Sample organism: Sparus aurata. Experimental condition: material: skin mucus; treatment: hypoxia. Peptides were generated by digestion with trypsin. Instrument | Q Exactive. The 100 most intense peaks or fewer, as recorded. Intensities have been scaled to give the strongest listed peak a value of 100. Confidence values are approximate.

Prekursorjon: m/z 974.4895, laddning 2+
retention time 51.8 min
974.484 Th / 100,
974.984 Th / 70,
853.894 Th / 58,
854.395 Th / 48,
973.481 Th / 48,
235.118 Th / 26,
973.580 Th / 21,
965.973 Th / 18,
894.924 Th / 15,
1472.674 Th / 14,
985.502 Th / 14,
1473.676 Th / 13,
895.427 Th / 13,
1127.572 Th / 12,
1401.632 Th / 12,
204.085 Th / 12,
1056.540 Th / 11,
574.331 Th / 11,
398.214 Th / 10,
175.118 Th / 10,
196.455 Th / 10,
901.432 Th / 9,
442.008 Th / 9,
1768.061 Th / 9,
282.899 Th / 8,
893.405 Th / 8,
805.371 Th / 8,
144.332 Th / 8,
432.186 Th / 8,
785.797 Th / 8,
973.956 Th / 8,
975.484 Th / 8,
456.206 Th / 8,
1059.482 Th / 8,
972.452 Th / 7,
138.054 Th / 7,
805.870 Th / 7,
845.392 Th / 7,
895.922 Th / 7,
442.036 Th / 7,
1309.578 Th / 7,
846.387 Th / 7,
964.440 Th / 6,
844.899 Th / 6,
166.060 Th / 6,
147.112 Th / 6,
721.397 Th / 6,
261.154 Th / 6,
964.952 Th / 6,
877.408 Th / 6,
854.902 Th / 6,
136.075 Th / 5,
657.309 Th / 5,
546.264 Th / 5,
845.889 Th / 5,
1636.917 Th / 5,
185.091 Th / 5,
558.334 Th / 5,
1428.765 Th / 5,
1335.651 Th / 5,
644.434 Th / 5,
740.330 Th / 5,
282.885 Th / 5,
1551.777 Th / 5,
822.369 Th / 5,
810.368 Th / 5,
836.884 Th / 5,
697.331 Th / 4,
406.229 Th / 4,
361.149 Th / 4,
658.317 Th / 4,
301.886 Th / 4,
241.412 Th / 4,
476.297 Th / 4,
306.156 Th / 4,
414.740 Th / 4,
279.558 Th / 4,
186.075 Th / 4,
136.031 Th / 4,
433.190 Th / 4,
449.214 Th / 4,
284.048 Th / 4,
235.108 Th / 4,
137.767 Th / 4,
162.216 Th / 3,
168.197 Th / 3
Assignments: 147.11 [y1]; 261.15 [y2]; 398.21 [y3]; 657.31 [y5]; 972.45 [y8]; 1059.48 [y9]; 1401.63 [y13]; 1472.67 [y14]; 805.37 [y15++]; 853.89 [y16++]; 476.30 [b4]; 901.43 [b17++]; 965.97 [p-NH3++]; 974.48 [p++]; 306.16 [int. PHA]; 658.32 [y5 M+1]; 805.87 [y15++ M+1]; 854.40 [y16++ M+1]; 854.90 [y16++ M+2]; 974.98 [p++ M+1]; 975.48 [p++ M+2]; 1473.68 [y14 M+1]
Candidate: KLPHAGGEVSLSDMQHNK
Chance of being right: 0.99
Molecular formula: C82H134N26O27S; Precursor mass error: +0.6 ppm; Explained intensity: 47%; Backbone bonds with an ion: 10 of 17; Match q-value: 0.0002; Precursor neutral mass: 1946.964 Da; Order not shown by the fragments: K1-L2, G6-V9, L11-D13, M14-Q15